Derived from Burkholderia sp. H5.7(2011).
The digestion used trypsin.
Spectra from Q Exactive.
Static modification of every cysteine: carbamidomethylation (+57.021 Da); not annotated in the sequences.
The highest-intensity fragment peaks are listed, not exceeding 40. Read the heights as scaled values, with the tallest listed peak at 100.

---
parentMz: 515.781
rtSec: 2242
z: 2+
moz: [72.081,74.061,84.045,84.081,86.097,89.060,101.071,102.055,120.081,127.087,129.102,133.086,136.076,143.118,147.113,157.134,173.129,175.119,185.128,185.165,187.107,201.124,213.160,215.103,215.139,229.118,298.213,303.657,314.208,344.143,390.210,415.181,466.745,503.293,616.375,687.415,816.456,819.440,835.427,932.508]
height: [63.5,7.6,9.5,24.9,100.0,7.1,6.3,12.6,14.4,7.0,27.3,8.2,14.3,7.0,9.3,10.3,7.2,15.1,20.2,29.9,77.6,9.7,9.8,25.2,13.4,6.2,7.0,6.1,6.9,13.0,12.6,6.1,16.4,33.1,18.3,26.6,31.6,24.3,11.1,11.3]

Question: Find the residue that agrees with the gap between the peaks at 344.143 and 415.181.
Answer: Spacing 71.038 -> alanine (A), residue mass 71.037.

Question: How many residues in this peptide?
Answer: Length: 9 residues.

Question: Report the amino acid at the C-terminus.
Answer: The residue is arginine (R).

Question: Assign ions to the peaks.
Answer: 175.119 = y1, 390.210 = y3, 503.293 = y4, 616.375 = y5, 687.415 = y6, 816.456 = y7, 215.103 = b2, 344.143 = b3, 415.181 = b4, 187.107 = a2, 157.134 = internal AI-CO, 185.128 = internal AI, 201.124 = internal VE-CO, 229.118 = internal VE, 298.213 = internal AIL, 72.081 = imm V, 74.061 = imm T, 84.045 = imm E-H2O, 86.097 = imm L/I, 102.055 = imm E

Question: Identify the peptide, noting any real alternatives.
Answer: DVEAILNTR
Est. probability: 99%

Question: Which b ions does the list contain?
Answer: b2, b3 and b4.